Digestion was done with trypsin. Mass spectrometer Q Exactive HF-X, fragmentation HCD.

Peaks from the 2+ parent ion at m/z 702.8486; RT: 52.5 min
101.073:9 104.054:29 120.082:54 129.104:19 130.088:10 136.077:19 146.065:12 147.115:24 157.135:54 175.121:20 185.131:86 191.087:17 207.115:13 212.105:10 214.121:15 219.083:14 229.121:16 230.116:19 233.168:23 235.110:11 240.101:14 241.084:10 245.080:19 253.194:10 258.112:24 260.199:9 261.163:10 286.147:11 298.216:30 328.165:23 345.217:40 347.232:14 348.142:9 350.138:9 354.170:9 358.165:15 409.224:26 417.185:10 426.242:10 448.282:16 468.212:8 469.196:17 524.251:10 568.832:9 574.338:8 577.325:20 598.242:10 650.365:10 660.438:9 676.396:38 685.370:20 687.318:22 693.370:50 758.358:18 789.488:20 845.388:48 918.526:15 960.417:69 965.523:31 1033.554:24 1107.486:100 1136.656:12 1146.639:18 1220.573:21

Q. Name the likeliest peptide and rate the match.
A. ALIFDSAYDAYR (high)

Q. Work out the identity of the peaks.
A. 120.082 is Imm-F; 136.077 is Imm-Y; 157.135 is a2; 175.121 is y1; 185.131 is b2; 207.115 is internal-AY-CO; 233.168 is internal-IF-CO; 235.110 is internal-AY; 261.163 is internal-IF; 298.216 is b3; 350.138 is internal-FDS; 409.224 is y3; 524.251 is y4; 687.318 is y5; 758.358 is y6; 845.388 is y7; 960.417 is y8; 1107.486 is y9; 1220.573 is y10
Likely co-fragmented peptide: QELDEIVETSLK (2+, m/z 702.38): 147.115 is y1; 258.112 is b2; 260.199 is y2; 347.232 is y3; 448.282 is y4; 577.325 is y5; 676.396 is y6; 918.526 is y8; 1033.554 is y9; 1146.639 is y10